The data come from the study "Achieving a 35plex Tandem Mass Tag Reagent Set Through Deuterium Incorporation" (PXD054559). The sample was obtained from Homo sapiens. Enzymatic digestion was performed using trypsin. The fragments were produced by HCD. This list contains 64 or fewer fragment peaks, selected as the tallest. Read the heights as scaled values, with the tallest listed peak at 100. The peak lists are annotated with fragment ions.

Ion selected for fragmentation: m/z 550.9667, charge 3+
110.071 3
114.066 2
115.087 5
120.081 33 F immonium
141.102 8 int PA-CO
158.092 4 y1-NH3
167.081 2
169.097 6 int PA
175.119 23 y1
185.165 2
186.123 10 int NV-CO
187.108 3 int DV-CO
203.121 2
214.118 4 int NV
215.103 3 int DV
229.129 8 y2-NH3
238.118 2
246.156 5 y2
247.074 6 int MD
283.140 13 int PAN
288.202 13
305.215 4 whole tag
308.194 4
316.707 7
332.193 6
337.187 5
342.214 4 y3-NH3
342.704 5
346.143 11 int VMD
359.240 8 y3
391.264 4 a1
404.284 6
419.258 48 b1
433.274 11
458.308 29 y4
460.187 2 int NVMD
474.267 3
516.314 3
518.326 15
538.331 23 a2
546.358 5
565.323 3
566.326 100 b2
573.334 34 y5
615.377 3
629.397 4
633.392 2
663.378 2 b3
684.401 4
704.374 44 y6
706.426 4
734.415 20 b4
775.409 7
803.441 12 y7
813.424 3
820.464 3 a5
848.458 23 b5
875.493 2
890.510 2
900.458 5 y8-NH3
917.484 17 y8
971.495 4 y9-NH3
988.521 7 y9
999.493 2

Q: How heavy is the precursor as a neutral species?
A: Evaluating 3 × (m/z − 1.00728) gives 1649.878 Da.

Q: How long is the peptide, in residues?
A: Length: 12 residues.

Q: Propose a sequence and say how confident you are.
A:
1. (tmtpro)-NFPANVMDVIAR | 90%

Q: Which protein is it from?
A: Probable ATP-dependent RNA helicase DDX5 (DDX5, P17844), residues 100 to 111.

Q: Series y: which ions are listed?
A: y1, y2, y3, y4, y5, y6, y7, y8 and y9.

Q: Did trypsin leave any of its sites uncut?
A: None.

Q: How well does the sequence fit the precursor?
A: The theoretical m/z is 550.9701, which gives an error of -6.1 ppm.